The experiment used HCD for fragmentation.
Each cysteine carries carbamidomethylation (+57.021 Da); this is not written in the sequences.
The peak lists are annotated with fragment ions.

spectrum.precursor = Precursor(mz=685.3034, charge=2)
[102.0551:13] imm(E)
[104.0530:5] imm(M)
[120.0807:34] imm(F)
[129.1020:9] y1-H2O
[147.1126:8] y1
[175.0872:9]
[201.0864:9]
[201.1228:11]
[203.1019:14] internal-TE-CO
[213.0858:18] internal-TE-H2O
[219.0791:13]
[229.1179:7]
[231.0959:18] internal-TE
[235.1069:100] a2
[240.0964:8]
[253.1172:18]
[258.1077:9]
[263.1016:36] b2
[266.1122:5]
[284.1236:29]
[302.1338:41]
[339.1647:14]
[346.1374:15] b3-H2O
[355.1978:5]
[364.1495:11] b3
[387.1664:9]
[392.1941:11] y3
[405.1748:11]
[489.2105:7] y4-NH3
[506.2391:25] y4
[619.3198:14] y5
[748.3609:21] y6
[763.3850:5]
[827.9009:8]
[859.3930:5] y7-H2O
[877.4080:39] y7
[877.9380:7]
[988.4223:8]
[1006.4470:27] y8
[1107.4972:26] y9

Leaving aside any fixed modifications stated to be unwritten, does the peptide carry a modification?
Nope.

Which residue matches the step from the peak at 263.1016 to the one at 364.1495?
Here the gap is 101.0479, a match for threonine (T) with its residue mass of 101.0477.

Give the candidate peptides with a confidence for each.
  DFTEEEINNMK, probability 99%

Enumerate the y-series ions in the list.
y1, y3, y4, y5, y6, y7, y8 and y9.